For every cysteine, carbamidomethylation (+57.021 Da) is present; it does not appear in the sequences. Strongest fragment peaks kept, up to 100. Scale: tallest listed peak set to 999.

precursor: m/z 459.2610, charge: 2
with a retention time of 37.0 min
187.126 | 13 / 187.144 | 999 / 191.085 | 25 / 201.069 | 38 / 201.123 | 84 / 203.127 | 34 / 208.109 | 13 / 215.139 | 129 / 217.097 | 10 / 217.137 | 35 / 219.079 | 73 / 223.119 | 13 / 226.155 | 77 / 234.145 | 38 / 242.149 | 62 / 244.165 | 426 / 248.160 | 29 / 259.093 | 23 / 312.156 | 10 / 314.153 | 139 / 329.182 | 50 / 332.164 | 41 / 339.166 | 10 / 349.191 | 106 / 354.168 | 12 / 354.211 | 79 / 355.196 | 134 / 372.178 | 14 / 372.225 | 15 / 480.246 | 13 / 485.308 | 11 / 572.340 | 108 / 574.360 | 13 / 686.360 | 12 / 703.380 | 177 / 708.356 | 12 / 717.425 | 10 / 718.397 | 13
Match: TLMSLQPK (secure)
Mods: none | Monoisotopic mass: 916.5052 Da | Mass error: +2.5 ppm | Share of listed intensity explained: 86% | Bond coverage: 5 of 7 | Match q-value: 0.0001 | Protein's organism: Leishmania mexicana | Order not fixed by the main ion series: T1-L2, P7-K8
Explained peaks: a2 = 187.144 | int MS-CO = 191.085 | int MS-H2O = 201.069 | int SL = 201.123 | b2 = 215.139 | int MS = 219.079 | y2-H2O = 226.155 | int LQ = 242.149 | y2 = 244.165 | int LMS-H2O = 314.153 | int SLQ = 329.182 | int LMS = 332.164 | y3-H2O = 354.211 | y3-NH3 = 355.196 | y3 = 372.225 | y4 = 485.308 | y5 = 572.340 | y6-NH3 = 686.360 | y6 = 703.380

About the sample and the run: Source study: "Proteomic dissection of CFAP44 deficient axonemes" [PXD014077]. The origin of the sample is Leishmania mexicana MHOM/GT/2001/U1103. Experimental condition: strain: MHOM/GT/2001/U1103 Cas9 T7; material: flagellar skeletons (axonemes) of promastigotes; genotype: parental (Cas9 T7); extract: detergent- and salt-insoluble flagellar skeleton fraction. The protein sample was treated with trypsin for digestion. The mass spectrometer used was Q Exactive, with HCD as the fragmentation method.